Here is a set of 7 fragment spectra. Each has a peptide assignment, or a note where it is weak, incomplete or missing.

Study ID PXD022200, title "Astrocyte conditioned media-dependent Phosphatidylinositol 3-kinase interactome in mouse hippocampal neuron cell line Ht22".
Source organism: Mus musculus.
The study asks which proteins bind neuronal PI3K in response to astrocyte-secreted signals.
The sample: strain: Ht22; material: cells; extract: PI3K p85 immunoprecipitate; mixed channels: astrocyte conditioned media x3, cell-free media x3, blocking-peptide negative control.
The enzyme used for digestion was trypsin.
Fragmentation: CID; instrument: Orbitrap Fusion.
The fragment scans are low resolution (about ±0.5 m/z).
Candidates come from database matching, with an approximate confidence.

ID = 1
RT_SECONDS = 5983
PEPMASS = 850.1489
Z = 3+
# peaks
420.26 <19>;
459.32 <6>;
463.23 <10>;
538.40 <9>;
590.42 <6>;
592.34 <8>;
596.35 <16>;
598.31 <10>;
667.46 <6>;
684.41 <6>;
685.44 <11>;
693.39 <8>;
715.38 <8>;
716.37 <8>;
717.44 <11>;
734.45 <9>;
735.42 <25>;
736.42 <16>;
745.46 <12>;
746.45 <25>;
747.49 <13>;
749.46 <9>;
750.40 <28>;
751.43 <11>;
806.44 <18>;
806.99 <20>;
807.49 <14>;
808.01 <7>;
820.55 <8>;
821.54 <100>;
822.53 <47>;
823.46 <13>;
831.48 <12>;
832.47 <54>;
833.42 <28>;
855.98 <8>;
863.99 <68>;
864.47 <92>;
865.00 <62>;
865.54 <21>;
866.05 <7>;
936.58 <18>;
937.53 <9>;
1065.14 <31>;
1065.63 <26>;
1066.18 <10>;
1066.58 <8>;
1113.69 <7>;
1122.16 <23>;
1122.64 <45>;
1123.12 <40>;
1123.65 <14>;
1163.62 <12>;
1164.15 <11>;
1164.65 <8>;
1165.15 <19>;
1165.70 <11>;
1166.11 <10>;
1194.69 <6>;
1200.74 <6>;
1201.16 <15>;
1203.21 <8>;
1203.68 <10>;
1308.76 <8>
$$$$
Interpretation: [+304.2054]-N[+0.9840]GFIQSLK[+304.2054]DDPSVSK[+304.2054]
Posterior probability: 0.65
Alternative assignments: [+304.2054]-NGFIQSLK[+304.2054]DDPSVSK[+304.2054] picked at isotope +1 0.20; [+304.2054]-NGFIQ[+0.9840]SLK[+304.2054]DDPSVSK[+304.2054] 0.15
Protein match: Immunoglobulin G-binding protein A (spa, P38507) | Location: 297-311
Peak labels, taking the likeliest candidate: 821.54 y5, 864.47 b10(2+), 822.53 y5 13C, 1065.14 y14(2+), 1065.63 b7, 806.99 b9(2+), 420.26 b1, 936.58 y6, 596.35 a3, 937.53 y6 13C, 538.40 y2, 749.46 b8(2+), 459.32 b2-H2O

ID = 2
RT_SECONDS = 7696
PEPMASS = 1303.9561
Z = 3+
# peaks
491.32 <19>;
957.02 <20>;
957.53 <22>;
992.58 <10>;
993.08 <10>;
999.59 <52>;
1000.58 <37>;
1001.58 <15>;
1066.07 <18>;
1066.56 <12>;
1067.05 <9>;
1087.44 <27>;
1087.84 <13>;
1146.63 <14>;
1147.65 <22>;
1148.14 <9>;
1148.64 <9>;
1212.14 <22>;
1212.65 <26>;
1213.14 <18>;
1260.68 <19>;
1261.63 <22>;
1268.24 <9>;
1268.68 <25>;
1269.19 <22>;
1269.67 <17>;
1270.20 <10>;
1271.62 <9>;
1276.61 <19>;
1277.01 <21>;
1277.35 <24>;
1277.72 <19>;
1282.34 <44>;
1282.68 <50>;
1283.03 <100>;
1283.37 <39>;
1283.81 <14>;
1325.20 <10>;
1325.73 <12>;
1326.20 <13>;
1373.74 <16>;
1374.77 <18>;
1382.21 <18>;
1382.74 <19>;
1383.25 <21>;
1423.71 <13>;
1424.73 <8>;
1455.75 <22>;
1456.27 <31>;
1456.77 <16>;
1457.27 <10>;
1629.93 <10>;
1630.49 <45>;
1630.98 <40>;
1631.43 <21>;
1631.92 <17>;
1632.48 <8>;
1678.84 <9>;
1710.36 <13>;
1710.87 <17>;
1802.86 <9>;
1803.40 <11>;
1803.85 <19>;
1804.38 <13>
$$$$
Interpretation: no reliable match

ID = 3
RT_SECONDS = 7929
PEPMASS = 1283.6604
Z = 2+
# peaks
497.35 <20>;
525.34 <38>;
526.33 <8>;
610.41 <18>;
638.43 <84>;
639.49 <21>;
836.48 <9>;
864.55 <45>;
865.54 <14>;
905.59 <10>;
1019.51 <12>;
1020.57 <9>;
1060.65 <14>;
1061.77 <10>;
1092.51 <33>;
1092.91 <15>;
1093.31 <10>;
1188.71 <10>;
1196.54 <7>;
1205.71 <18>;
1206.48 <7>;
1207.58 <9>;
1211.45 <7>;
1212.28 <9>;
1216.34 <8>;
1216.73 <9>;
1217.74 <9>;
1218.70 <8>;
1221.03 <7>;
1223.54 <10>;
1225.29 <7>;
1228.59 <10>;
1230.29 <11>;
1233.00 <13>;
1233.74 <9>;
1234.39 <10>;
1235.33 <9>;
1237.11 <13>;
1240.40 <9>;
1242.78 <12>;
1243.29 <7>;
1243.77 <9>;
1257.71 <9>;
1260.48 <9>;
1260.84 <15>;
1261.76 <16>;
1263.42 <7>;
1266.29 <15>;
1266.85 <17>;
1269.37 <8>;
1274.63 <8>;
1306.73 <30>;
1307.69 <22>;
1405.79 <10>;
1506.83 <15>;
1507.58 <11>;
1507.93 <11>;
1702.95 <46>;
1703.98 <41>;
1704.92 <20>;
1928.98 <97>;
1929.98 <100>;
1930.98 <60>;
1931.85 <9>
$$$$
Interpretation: [+304.2054]-GYLPEPVTVTWNSGTLTN[+0.9840]GVR
Posterior probability: 0.70
Alternative assignments: another sequence or form 0.30
Peak labels: 1929.98 y18 13C, 1928.98 y18, 638.43 b3, 1702.95 y16, 864.55 b5, 1703.98 y16 13C, 525.34 b2, 1306.73 y12, 1307.69 y12 13C, 639.49 b3 13C, 497.35 a2, 1205.71 y11, 610.41 a3, 1506.83 y14, 1260.84 b9, 1060.65 b7, 865.54 b5 13C, 1242.78 b9-H2O, 1019.51 y10, 1188.71 y11-NH3, 905.59 y9, 1061.77 b7 13C, 1405.79 y13, 836.48 a5, 1020.57 y10 13C, 526.33 b2 13C, 1274.63 p-H2O(2+)

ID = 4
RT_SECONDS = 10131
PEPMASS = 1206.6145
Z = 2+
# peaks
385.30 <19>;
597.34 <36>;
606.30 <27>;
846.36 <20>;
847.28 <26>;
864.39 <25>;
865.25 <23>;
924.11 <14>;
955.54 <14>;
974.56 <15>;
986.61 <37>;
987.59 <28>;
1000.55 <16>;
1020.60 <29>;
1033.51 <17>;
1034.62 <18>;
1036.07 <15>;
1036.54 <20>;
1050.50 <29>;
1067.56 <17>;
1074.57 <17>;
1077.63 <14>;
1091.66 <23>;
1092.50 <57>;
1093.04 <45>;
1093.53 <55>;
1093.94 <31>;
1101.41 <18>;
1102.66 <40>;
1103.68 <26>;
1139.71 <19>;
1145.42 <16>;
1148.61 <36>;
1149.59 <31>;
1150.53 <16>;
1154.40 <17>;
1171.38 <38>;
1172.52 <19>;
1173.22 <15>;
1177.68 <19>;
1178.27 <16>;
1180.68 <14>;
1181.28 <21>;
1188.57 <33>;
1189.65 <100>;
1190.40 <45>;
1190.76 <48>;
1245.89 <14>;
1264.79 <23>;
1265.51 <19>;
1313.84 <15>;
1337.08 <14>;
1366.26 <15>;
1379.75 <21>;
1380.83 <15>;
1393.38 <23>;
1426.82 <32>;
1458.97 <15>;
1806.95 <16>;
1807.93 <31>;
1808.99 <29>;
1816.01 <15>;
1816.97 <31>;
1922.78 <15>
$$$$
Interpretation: [+304.2054]-WNEWLN[+0.9840]YDIYIPDLPR
Posterior probability: 0.45
Alternative assignments: [+304.2054]-WN[+0.9840]EWLNYDIYIPDLPR 0.30; another sequence or form 0.25
The doubt is over which residue is modified.
Peak labels, taking the likeliest candidate: 986.61 y8, 1148.61 b6, 597.34 y5, 1426.82 b8, 1807.93 y14, 1149.59 b6 13C, 1808.99 y14 13C, 987.59 y8 13C, 1264.79 y10, 1379.75 y11, 385.30 y3, 1033.51 b5, 1816.01 b11, 1380.83 y11 13C

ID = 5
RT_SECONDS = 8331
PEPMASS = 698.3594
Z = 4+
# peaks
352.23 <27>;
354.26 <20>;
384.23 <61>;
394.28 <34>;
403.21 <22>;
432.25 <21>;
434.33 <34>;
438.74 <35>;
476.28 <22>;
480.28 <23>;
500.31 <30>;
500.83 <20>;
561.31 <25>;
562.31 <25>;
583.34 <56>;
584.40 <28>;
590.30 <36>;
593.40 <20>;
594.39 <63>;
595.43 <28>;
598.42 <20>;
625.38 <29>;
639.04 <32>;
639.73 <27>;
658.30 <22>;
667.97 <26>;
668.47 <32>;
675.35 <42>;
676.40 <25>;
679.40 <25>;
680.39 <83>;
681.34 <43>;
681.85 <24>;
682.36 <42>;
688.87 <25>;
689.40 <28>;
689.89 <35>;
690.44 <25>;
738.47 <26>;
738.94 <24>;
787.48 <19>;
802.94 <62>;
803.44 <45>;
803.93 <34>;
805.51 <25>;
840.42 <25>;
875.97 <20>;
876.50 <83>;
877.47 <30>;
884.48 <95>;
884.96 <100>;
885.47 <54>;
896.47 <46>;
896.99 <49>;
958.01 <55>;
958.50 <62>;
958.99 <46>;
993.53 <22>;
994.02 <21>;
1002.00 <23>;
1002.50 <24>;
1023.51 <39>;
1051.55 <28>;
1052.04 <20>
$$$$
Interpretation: [+304.2054]-EQQN[+0.9840]AFYEILHLPNLNEEQR
Posterior probability: 0.75
Alternative assignments: [+304.2054]-EQQ[+0.9840]NAFYEILHLPNLNEEQR 0.20
The doubt is over which residue is modified.
Protein match: Immunoglobulin G-binding protein A (spa, P38507) | Location: 219-238
Peak labels, taking the likeliest candidate: 884.48 y14(2+), 876.50 b5, 802.94 y13(2+), 958.01 y15(2+), 896.47 b12(2+), 675.35 y5, 1023.51 b6, 590.30 y14(3+), 434.33 b1, 639.04 y15(3+), 500.31 y8(2+), 877.47 b5 13C, 625.38 y10(2+), 738.47 y12(2+), 562.31 b2, 561.31 y4, 805.51 b4, 676.40 y5 13C, 681.85 y11(2+), 1002.50 b14(2+), 658.30 y5-NH3 or b8(2+), 432.25 y3

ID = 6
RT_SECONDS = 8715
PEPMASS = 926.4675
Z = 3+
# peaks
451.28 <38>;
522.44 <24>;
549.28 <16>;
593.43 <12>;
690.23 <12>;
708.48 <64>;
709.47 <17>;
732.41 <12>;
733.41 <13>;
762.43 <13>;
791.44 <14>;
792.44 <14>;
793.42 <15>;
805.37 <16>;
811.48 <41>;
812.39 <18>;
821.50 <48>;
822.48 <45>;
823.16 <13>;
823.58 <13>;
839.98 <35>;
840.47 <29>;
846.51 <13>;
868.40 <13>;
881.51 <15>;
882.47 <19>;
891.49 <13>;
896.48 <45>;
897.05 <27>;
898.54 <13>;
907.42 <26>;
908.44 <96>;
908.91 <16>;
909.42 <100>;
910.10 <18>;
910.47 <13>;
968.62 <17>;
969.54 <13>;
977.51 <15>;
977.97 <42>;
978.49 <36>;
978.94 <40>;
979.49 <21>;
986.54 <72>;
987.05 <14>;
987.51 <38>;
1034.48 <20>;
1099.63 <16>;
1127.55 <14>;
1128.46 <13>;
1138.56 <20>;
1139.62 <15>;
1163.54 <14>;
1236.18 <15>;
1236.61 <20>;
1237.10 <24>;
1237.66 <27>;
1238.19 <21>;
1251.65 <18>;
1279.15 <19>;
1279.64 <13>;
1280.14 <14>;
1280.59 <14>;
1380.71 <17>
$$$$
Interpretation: [+304.2054]-EQQN[+0.9840]AFYEILHLPNLTEEQR
Posterior probability: 0.40
Alternative assignments: [+304.2054]-EQQ[+0.9840]NAFYEILHLPNLTEEQR 0.05; [+304.2054]-EQ[+0.9840]QNAFYEILHLPNLTEEQR 0.05; another sequence or form 0.50
The doubt is over which residue is modified.
Peak labels, taking the likeliest candidate: 986.54 y8, 896.48 b12(2+), 839.98 b11(2+), 1236.61 y10, 805.37 b4, 1099.63 y9, 987.05 y16(2+), 762.43 b10-H2O(2+), 690.23 b3

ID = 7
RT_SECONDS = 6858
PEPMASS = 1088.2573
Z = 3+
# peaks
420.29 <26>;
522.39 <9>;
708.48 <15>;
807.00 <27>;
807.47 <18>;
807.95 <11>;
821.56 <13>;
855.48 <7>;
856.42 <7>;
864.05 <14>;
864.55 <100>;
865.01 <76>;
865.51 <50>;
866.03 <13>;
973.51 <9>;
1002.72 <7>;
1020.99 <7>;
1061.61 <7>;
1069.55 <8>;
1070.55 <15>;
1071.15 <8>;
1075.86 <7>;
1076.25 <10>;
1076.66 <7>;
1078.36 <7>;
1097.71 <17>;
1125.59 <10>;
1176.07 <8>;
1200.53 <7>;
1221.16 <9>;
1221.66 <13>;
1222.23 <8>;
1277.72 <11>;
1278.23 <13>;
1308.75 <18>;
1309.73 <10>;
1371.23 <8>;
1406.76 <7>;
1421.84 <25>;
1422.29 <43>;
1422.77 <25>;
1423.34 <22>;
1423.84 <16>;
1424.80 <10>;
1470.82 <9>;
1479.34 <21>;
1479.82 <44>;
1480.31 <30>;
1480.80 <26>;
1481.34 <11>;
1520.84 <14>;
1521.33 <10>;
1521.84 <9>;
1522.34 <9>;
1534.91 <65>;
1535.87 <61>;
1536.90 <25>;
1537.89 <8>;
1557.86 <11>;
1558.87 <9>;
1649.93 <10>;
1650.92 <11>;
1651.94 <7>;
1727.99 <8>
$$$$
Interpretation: [+304.2054]-N[+0.9840]GFIQSLK[+304.2054]DDPSQ[+0.9840]STNVLGEAK[+304.2054]
Posterior probability: 0.55
Alternative assignments: [+304.2054]-N[+0.9840]GFIQSLK[+304.2054]DDPSQSTN[+0.9840]VLGEAK[+304.2054] 0.10; [+304.2054]-NGFIQ[+0.9840]SLK[+304.2054]DDPSQ[+0.9840]STNVLGEAK[+304.2054] 0.10; [+304.2054]-N[+0.9840]GFIQ[+0.9840]SLK[+304.2054]DDPSQSTNVLGEAK[+304.2054] 0.05; another sequence or form 0.20
The doubt is over which residue is modified.
Peak labels, taking the likeliest candidate: 864.55 b10(2+), 1479.82 b8-H2O, 1422.29 y21(2+), 807.00 b9(2+), 420.29 b1, 708.48 y4, 821.56 y5, 1278.23 b18(2+), 1221.66 b17(2+), 1650.92 y13, 522.39 y2, 1727.99 b10, 1371.23 b20(2+), 1406.76 b21(2+), 1020.99 b13(2+), 1651.94 y13 13C